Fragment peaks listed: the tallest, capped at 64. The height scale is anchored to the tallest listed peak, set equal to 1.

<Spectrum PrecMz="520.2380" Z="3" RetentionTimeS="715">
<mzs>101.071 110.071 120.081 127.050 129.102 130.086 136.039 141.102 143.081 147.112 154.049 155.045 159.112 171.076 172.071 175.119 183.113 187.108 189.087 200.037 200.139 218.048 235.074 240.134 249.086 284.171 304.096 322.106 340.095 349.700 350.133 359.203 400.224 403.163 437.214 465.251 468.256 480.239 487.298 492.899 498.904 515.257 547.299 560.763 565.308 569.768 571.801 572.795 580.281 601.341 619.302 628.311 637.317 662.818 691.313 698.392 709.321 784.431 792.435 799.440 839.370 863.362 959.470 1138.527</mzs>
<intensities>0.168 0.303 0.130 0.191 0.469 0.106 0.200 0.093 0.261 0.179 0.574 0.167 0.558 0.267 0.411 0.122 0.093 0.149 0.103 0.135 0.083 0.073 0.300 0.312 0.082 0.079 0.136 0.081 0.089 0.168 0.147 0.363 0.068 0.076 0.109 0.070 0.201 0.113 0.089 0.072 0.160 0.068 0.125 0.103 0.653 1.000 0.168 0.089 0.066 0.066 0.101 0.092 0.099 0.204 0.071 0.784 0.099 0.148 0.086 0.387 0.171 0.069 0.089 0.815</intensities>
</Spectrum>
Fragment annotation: none
Sequences that fit: unassigned
Precursor neutral mass: 1557.692 Da

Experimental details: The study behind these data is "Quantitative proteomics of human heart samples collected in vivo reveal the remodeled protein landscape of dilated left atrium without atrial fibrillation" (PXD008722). Source species: Homo sapiens. Experimental condition: material: right atrium biopsy; clinical group: mitral valve regurgitation; fraction: 12. The proteins were cleaved with trypsin. Setup: Q Exactive, HCD.